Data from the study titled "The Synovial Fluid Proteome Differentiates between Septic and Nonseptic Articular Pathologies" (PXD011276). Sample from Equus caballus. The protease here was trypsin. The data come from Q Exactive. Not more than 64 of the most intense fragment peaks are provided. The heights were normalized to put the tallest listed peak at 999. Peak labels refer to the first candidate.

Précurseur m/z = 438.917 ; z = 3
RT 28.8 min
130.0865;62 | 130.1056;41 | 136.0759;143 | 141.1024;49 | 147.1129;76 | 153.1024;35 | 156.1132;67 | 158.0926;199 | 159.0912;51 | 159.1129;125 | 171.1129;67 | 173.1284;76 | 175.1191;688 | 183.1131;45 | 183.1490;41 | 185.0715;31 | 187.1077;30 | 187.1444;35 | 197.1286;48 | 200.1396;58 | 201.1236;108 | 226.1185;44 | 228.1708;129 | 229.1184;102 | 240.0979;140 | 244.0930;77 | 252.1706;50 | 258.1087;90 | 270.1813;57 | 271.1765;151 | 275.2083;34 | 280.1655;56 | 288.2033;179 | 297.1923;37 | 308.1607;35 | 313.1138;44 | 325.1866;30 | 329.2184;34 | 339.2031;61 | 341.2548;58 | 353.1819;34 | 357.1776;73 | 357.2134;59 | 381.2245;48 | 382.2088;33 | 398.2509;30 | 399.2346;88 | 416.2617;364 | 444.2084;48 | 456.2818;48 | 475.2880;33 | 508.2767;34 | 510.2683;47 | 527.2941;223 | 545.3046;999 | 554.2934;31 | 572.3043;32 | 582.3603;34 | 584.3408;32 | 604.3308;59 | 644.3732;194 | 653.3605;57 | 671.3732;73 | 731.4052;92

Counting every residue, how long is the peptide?
The peptide is 11 residues long.

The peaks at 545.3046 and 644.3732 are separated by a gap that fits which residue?
Subtraction gives 99.0686, which matches the residue mass of valine (V) (99.0684).

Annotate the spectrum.
y1-NH3 at 158.0926 | int(SV-CO) at 159.1129 | y1 at 175.1191 | int(SV) at 187.1077 | int(ID-CO) at 201.1236 | b2 at 228.1708 | int(ID) at 229.1184 | int(EQ-H2O) at 240.0979 | int(DQ) at 244.0930 | int(EQ) at 258.1087 | y2-NH3 at 271.1765 | y2 at 288.2033 | b3 at 341.2548 | int(IDQ) at 357.1776 | int(KID) at 357.2134 | y3-H2O at 398.2509 | y3-NH3 at 399.2346 | y3 at 416.2617 | int(IDQS) at 444.2084 | b4 at 456.2818 | y4-H2O at 527.2941 | y4 at 545.3046 | b5 at 584.3408 | y5 at 644.3732 | b6-H2O at 653.3605 | b6 at 671.3732 | y6 at 731.4052

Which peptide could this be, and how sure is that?
VKIDQSVEQLR, probability 99%

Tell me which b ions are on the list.
b2, b3, b4, b5 and b6.

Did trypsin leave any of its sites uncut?
Missed after K2; count 1.

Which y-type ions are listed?
y1, y2, y3, y4, y5 and y6.